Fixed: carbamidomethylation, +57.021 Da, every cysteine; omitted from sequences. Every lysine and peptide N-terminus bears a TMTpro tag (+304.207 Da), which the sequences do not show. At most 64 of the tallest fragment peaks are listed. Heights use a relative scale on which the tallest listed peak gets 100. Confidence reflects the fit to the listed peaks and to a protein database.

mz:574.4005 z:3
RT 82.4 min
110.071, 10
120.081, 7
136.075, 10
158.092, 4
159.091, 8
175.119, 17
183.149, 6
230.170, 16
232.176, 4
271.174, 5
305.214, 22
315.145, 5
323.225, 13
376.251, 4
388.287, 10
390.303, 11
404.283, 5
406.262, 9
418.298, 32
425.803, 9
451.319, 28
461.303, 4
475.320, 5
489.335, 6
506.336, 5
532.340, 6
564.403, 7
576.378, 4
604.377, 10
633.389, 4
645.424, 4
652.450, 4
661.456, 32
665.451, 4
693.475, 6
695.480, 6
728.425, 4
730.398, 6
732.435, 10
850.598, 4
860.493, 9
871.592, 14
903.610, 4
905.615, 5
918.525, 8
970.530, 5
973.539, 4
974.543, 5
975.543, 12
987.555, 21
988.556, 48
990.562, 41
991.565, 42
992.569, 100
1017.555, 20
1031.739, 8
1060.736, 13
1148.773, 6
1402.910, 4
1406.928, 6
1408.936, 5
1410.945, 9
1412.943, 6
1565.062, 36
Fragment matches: whole tag 305.21, a1+ 390.30, b1+ 418.30, b2++ 425.80, y1+ 451.32, y2+ 564.40, y6++ 652.45, y3+ 661.46, b2+ 850.60, y5+ 871.59, b4+ 1060.74
Rank 1: IKPLPIK
Chance of being right: 0.70
Close rivals: LKPIPLK, probability 0.30
These differ only by I and L, which have the same mass.
Neutral mass: 1720.180 Da

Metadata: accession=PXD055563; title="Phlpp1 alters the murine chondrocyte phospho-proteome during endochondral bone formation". The material is from Mus musculus. Protease: trypsin. Instrument: Orbitrap Fusion Lumos.